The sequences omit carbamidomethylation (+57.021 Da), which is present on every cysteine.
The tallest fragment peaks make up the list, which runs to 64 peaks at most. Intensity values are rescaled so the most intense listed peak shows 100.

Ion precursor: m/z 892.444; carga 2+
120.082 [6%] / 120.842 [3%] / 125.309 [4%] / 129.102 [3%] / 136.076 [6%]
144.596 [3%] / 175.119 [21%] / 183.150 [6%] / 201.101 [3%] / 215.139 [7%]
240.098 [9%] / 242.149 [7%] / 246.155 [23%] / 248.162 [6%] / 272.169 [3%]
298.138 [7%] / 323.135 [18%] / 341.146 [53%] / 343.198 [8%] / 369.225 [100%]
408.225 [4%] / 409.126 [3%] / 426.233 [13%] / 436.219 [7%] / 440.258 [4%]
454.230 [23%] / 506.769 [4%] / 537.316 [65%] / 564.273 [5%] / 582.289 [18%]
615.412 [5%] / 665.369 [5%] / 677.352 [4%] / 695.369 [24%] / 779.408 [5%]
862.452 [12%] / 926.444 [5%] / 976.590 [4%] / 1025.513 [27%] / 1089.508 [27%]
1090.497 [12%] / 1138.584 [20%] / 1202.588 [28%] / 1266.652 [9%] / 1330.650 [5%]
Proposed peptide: [-17.0265]-QQTLQLYM[+15.9949]NQPAPPR, 0.99
Intensity explained: 82%
Precursor neutral mass: 1782.873 Da
Fragment assignments: 136.076 [imm Y] | 175.119 [y_1] | 215.139 [TL internal] | 240.098 [b_2] | 242.149 [LQ internal] | 272.169 [y_2] | 323.135 [b_3-H2O] | 341.146 [b_3] | 343.198 [QTL internal] | 369.225 [y_3] | 426.233 [a_4] | 436.219 [b_4-H2O] | 440.258 [y_4] | 454.230 [b_4] | 537.316 [y_5] | 564.273 [b_5-H2O] | 582.289 [b_5] | 665.369 [y_6] | 677.352 [b_6-H2O] | 695.369 [b_6] | 779.408 [y_7] | 862.452 [y_8-CH4SO] | 926.444 [y_8] | 1025.513 [y_9-CH4SO] | 1089.508 [y_9] | 1202.588 [y_10] | 1266.652 [y_11-CH4SO] | 1330.650 [y_11]

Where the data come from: Sample: Trypanosoma brucei. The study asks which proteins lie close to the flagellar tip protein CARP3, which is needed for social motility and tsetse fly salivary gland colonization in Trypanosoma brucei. Conditions of this sample: material: cells; time: bloodstream form. Proteins were proteolysed with trypsin. These spectra were measured on Q Exactive. Processing: isotope clusters collapsed and converted to charge 1; other peaks left as measured.